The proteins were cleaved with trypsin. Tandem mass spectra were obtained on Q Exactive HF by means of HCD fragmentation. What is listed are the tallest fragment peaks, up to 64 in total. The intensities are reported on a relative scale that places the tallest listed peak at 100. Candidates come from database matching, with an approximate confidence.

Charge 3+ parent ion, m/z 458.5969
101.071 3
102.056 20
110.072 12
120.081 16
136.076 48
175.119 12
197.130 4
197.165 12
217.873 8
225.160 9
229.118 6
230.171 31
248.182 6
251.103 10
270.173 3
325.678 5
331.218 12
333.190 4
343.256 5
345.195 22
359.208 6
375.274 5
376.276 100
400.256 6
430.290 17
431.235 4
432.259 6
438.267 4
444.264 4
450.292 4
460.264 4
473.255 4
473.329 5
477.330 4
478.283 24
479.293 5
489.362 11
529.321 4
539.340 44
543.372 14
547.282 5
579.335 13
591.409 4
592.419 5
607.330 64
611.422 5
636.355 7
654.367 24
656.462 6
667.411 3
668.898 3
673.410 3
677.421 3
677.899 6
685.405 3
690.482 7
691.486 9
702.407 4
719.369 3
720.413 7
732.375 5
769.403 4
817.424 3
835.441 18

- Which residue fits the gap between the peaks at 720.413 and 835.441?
  The residue mass of aspartate (D) is 115.027, which matches the gap of 115.028.

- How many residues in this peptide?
  7 amino acid residues.

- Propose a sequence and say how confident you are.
  [TMT6plex]-TFELDYK[TMT6plex]
How sure: secure, 99%

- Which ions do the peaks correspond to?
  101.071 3 ?
102.056 20 immonium E
110.072 12 ?
120.081 16 immonium F
136.076 48 immonium Y
175.119 12 ?
197.130 4 ?
197.165 12 ?
217.873 8 ?
225.160 9 ?
229.118 6 LD internal
230.171 31 intact tag
248.182 6 ?
251.103 10 ?
270.173 3 y2^2
325.678 5 ?
331.218 12 b1
333.190 4 ?
343.256 5 ?
345.195 22 ?
359.208 6 ?
375.274 5 ?
376.276 100 y1
400.256 6 ?
430.290 17 ?
431.235 4 ?
432.259 6 ?
438.267 4 ?
444.264 4 ?
450.292 4 a2
460.264 4 ?
473.255 4 ?
473.329 5 ?
477.330 4 ?
478.283 24 b2
479.293 5 ?
489.362 11 ?
529.321 4 ?
539.340 44 y2
543.372 14 ?
547.282 5 ?
579.335 13 a3
591.409 4 ?
592.419 5 ?
607.330 64 b3
611.422 5 ?
636.355 7 y3-H2O
654.367 24 y3
656.462 6 ?
667.411 3 ?
668.898 3 ?
673.410 3 ?
677.421 3 ?
677.899 6 ?
685.405 3 ?
690.482 7 ?
691.486 9 ?
702.407 4 b4-H2O
719.369 3 ?
720.413 7 b4
732.375 5 ?
769.403 4 ?
817.424 3 b5-H2O
835.441 18 b5

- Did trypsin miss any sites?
  None were missed.

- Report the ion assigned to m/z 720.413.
  The peak at m/z 720.413 comes from b4, that is, the first 4 residues (TFEL), charge 1+.